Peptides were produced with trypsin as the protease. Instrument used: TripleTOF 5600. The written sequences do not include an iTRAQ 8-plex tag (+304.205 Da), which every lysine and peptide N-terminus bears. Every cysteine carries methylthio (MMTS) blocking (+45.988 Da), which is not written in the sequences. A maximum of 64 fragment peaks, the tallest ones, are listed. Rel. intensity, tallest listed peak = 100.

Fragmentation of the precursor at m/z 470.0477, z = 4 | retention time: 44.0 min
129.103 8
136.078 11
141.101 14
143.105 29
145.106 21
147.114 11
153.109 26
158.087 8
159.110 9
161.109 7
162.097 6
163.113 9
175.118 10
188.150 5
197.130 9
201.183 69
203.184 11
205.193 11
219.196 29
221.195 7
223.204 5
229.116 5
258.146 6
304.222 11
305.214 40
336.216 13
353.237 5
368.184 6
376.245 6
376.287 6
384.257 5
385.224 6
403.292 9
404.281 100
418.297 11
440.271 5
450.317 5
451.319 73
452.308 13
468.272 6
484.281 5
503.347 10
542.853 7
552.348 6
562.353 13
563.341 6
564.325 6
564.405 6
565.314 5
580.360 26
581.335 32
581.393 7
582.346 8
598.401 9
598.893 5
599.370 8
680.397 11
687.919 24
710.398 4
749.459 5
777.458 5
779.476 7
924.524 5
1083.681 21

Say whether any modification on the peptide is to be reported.
No, none.

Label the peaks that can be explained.
y1 +K (451.319); y2 +E (580.360); y9++ (687.919); b1 +V (404.281); b2 +V (503.347); b7 (1083.681); b8++ +L (598.893); y2-H2O (562.353); y2-NH3 (563.341); y4-NH3 (777.458); a1 (376.287); intact tag (305.214)

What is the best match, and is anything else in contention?
VVPVRLDLTEK
Est. probability: 0.99